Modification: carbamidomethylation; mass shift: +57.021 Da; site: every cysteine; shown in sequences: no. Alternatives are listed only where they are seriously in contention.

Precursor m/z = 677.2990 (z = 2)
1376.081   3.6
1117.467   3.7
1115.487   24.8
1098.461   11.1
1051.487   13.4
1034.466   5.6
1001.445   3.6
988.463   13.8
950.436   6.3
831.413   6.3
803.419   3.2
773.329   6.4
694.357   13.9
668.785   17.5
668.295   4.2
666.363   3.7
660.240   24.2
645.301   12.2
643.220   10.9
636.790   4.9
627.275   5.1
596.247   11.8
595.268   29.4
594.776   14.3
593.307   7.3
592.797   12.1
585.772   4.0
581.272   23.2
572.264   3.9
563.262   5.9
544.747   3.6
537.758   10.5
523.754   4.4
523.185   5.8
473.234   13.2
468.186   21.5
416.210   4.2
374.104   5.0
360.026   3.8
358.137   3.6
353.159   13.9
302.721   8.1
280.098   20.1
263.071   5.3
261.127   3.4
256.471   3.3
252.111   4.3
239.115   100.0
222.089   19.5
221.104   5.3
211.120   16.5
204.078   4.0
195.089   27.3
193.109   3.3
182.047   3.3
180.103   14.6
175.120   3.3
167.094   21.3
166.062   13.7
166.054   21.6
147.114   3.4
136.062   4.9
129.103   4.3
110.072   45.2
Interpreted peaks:
mz,ion
166.054,y1+ +M[Oxidation]
280.098,y2+ +N
523.185,y4+ +NE
660.240,y5+ +H
773.329,y6+ +I
1001.445,y8+ +DI
1115.487,y9+ +N
239.115,b2+ +TH
353.159,b3+ +N
468.186,b4+ +D
581.272,b5+ +I
694.357,b6+ +I
831.413,b7+ +H
416.210,b7++
473.234,b8++ +N
537.758,b9++ +E
594.776,b10++ +N
263.071,y2-NH3+
596.247,y5-CH4SO+
643.220,y5-NH3+
1051.487,y9-CH4SO+
1098.461,y9-NH3+
221.104,b2-H2O+
563.262,b5-H2O+
585.772,b10-H2O++
211.120,a2+
666.363,a6+
803.419,a7+
645.301,prec-CH4SO++
668.295,prec-H2O++
668.785,prec-NH3++
252.111,HN internal
358.137,NEN internal
110.072,imm H
Sequences that fit:
* THNDIIHNENM[Oxidation] (prob. 99%)
Mods: oxidation on M11
Monoisotopic mass: 1352.5779 Da
Matched intensity: 67%
Bond coverage: 9 of 10
Protein match: Ezrin (EZR, P15311)
Position in protein: 548-558
Order not fixed by the main ion series: T1-H2

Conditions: Taxon: Homo sapiens. Method used for fragmentation: HCD.